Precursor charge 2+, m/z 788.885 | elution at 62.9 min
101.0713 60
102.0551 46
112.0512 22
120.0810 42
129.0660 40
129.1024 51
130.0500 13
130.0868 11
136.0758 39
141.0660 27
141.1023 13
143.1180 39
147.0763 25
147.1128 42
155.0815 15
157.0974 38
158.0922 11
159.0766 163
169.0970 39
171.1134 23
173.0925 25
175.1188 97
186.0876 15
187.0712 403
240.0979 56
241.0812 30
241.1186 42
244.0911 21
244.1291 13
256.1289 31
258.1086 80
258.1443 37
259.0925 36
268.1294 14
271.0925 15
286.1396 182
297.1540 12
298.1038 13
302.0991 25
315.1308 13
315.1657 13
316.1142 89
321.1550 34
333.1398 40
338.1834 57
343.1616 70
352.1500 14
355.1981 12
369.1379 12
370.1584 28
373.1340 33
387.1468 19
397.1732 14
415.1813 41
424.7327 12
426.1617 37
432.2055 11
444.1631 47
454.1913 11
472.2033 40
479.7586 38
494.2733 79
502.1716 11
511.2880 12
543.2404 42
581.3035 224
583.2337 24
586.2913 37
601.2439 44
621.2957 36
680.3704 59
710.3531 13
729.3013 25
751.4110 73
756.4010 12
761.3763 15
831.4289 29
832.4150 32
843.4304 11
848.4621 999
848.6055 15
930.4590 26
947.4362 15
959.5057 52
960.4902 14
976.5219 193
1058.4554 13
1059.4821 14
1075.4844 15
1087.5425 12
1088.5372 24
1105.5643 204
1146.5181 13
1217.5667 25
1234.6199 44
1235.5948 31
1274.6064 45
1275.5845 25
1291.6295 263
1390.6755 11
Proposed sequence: DAVGEEQPAVSGVYR (prob. 0.99)
Modified residues: none | Chemical formula: C67H105N19O25 | Theoretical neutral mass: 1575.7529 Da | Matched intensity: 80% | Cleavages seen: 12 of 14 | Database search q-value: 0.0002 | Source protein: AMP-dependent synthetase/ligase domain-containing protein (D9Q98_007010, A0A9D4YUR7) | Position in protein: 17-31 | Measured neutral mass: 1575.755 Da | Residues whose order the peaks leave open: D1-A2, G12-V13
Fragment matches: 101.07 -> Imm-Q, 102.06 -> Imm-E, 129.10 -> internal VG-28, 136.08 -> Imm-Y, 141.10 -> internal PA-28, 143.12 -> internal AV-28, 157.10 -> internal VG, 158.09 -> y_1-17, 159.08 -> a_2, 169.10 -> internal PA, 171.11 -> internal AV, 175.12 -> y_1, 187.07 -> b_2, 240.10 -> internal EQ-18, 241.08 -> internal EE-18, 244.13 -> internal VSG, 258.11 -> internal EQ, 258.14 -> a_3, 259.09 -> internal EE, 268.13 -> b_3-18, 286.14 -> b_3, 297.15 -> internal QPA, 298.10 -> internal GEE-18, 315.17 -> a_4, 316.11 -> internal GEE, 321.16 -> y_2-17, 338.18 -> y_2, 343.16 -> b_4, 355.20 -> internal PAVS, 415.18 -> internal VGEE, 424.73 -> y_8^2+, 454.19 -> b_5-18, 472.20 -> b_5, 479.76 -> y_9-18^2+, 494.27 -> y_4, 511.29 -> internal PAVSGV, 581.30 -> y_5, 583.23 -> b_6-18, 601.24 -> b_6, 680.37 -> y_6, 729.30 -> b_7, 751.41 -> y_7, 831.43 -> y_8-17, 848.46 -> y_8, 959.51 -> y_9-17, 976.52 -> y_9, 1087.54 -> y_10-18, 1088.54 -> y_10-17, 1105.56 -> y_10, 1217.57 -> y_11-17, 1234.62 -> y_11, 1274.61 -> y_12-17, 1291.63 -> y_12

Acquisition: The origin of the sample is Chlorella vulgaris. Pellets bead-homogenised in TRIS/NaCl/TCEP buffer with CHAPS rinse; acetone precipitation, TCEP reduction, iodoacetamide alkylation, trypsin digestion, C18 stage-tip desalting; nano-LC reversed-phase C18 245 min gradient on Q Exactive, DDA Top10 HCD, label-free. Digested with trypsin. The instrument was Q Exactive, and the fragmentation method was HCD.